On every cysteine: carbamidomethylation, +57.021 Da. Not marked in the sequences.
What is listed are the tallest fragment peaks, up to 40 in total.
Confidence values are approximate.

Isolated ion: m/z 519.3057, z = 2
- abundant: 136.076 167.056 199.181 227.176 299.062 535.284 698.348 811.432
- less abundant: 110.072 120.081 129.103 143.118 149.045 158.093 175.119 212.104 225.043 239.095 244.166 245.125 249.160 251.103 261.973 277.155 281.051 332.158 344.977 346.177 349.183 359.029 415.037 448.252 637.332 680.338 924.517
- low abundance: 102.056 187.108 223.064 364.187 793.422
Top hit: LLIYSVSSR
Estimated probability: 0.99
Modifications: none | Calculated mass: 1036.5917 Da | Explained intensity: 64% | Cleavages seen: 7 of 8 | Source protein: Ig-like domain-containing protein (F6Z4A7) | Residues: 128-136 | Organism: Equus caballus
Ions assigned:
136.076: immonium Y
158.093: y1-NH3
175.119: y1
187.108: internal SV
199.181: a2
227.176: b2
245.125: y2-NH3
249.160: internal IY-CO
251.103: internal YS
277.155: internal IY
332.158: y3-NH3
346.177: internal IYS-H2O
349.183: y3
364.187: internal IYS
448.252: y4
535.284: y5
680.338: y6-H2O
698.348: y6
793.422: y7-H2O
811.432: y7
924.517: y8

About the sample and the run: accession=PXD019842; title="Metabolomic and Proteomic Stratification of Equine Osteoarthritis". Material from Equus caballus was analysed. The sample: material: synovial fluid; extract: native (no depletion). The protease here was trypsin. Instrument of acquisition: Q Exactive.